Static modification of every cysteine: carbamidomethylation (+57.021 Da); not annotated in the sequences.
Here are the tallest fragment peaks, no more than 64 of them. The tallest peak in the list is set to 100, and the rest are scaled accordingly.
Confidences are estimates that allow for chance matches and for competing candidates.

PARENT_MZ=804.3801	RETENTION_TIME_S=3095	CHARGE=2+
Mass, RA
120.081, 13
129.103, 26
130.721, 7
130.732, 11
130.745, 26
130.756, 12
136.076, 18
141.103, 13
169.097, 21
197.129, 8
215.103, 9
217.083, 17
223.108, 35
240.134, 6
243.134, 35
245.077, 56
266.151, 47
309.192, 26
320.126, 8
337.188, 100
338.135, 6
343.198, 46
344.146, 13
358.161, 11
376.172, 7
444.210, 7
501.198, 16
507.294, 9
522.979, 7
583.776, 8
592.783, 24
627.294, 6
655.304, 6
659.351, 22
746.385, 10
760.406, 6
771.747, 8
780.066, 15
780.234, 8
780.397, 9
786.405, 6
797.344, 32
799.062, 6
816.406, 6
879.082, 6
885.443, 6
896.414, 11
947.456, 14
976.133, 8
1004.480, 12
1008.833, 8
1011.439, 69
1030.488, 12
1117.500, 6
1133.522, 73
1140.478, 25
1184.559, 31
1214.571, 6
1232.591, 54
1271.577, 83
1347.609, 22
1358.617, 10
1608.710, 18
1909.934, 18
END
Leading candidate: APPAPGPASGGSGEVDEL
Estimated probability: 0.99
Elemental formula: C68H106N18O27 | Monoisotopic mass: 1606.7475 Da | Share of listed intensity explained: 51% | Bond coverage: 11 of 17 | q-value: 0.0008 | Species: Homo sapiens
Ion assignments: b4 = 337.188, y14 = 1271.577, b14 = 1133.522, int. DE = 245.077, b15 = 1232.591, b3 = 266.151, y2-H2O = 243.134, a4 = 309.192, b16 = 1347.609, b8 = 659.351, b2 = 169.097, int. DE-CO = 217.083, b12 = 947.456, int. EVD = 344.146, a2 = 141.103, b13 = 1004.480, y3-H2O = 358.161, b9 = 746.385, int. VD = 215.103, y3 = 376.172, b15-H2O = 1214.571, y12 = 1117.500
Probably co-isolated: SYSSPSDSYQGKGFV/2 at m/z 804.86, with b3 = 338.135, y5 = 507.294, y8 = 885.443, y11 = 1184.559, y13 = 1358.617

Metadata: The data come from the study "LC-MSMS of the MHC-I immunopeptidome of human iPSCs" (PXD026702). The sample under study is from Homo sapiens. No enzymatic digestion preceded the measurement of these peptides. Mass spectrometer: Q Exactive HF.